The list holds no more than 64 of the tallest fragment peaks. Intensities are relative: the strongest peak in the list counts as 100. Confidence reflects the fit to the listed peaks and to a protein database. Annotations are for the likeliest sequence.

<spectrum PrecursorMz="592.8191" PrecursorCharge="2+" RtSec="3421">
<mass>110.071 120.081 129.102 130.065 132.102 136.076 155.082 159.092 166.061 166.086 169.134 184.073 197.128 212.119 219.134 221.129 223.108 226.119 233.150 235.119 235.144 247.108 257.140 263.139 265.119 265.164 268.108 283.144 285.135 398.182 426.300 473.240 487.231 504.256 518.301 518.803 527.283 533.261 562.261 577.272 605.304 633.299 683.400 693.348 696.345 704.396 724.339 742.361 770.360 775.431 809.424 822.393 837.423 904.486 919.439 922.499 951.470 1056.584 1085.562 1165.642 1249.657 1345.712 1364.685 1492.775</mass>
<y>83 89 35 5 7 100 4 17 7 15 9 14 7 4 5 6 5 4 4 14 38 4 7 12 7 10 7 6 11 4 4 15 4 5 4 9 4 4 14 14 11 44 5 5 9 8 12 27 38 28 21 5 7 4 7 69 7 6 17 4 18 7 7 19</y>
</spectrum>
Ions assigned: {"y1": 132.102, "y2": 219.134, "y6": 704.396, "y7": 775.431, "y8": 922.499, "y9": 1085.562, "b2": 263.139, "y8-H2O": 904.486, "a2": 235.144, "int(FAER)": 504.256, "immonium F": 120.081, "immonium Y": 136.076}
Best match: VYFAERVTSL
Estimated confidence: 0.99
Mass error: -0.1 ppm; Matched intensity: 38%; Bonds covered: 6 of 9; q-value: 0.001; From protein: Cysteine-rich protein 1 (CRIP1, P50238); Taxon: Homo sapiens; Measured neutral mass: 1183.624 Da; Order taken from the database: E5-T8

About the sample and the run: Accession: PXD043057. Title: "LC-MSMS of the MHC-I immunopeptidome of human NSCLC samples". Sample origin: Homo sapiens. Experimental condition: material: lung tumor tissue; clinical group: non-small cell lung carcinoma; extract: MHC class I immunoprecipitation (W6/32), eluted peptides. No enzymatic digestion preceded the measurement of these peptides. Spectra from orbitrap.